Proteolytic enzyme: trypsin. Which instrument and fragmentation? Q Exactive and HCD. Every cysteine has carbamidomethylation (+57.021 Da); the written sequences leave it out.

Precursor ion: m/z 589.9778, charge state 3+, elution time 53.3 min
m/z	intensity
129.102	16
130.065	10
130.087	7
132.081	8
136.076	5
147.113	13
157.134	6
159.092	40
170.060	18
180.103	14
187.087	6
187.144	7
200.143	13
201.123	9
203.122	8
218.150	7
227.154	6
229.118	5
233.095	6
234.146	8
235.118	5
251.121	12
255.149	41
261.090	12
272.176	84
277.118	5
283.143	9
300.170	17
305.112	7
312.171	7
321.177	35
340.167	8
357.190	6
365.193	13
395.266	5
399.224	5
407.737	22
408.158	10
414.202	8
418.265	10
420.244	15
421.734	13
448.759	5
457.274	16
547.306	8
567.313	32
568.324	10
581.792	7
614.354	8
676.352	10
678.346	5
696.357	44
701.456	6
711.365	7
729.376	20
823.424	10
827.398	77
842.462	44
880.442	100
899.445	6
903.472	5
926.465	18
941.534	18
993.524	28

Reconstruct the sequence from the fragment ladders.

Charge 3+ and m/z 589.9778 put the neutral mass of the precursor at 1766.912 Da.

The y-ion series, read from the C-terminus, with a start of 19.018 (water plus a proton):
y1 147.113: +128.095 = K
y2 234.146: +87.033 = S
y3 321.177: +87.031 = S
y4 420.244: +99.067 = V
y5 567.313: +147.069 = F
y6 696.357: +129.044 = E
y7 827.398: +131.041 = M
y8 926.465: +99.067 = V
Spacing between the final y ion and MH+: 841.45 = residues left unassigned

b series, reading in from the N-terminus, initial value a proton (1.007):
b? 614.354: +613.347 = residues left unassigned
b? 729.376: +115.022 = D
b? 842.462: +113.086 = L/I
b? 941.534: +99.072 = V

Result: [613.347 Da]DLVMEFVSSK, incomplete where a mass is shown. L is written for L/I.

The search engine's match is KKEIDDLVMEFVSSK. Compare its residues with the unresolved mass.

- KKEID: calculated 613.344, observed 613.347
The peptide's calculated mass is 1766.912 Da.

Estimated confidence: 99%
Annotated peaks: 129.102 [b2++], 130.087 [y1-NH3+], 147.113 [y1+], 234.146 [y2+], 321.177 [y3+], 340.167 [y6-NH3++], 365.193 [b6++], 408.158 [int MEF], 414.202 [y7++], 420.244 [y4+], 421.734 [b7++], 567.313 [y5+], 614.354 [b5+], 678.346 [y6-H2O+], 696.357 [y6+], 711.365 [b6-H2O+], 729.376 [b6+], 827.398 [y7+], 842.462 [b7+], 926.465 [y8+], 941.534 [b8+]
Likely co-fragmented peptide: WLGFEESLAK (2+, m/z 590.31): 218.150 [y2+], 300.170 [b2+], 357.190 [b3+], 418.265 [y4+], 547.306 [y5+], 676.352 [y6+], 823.424 [y7+], 880.442 [y8+], 993.524 [y9+]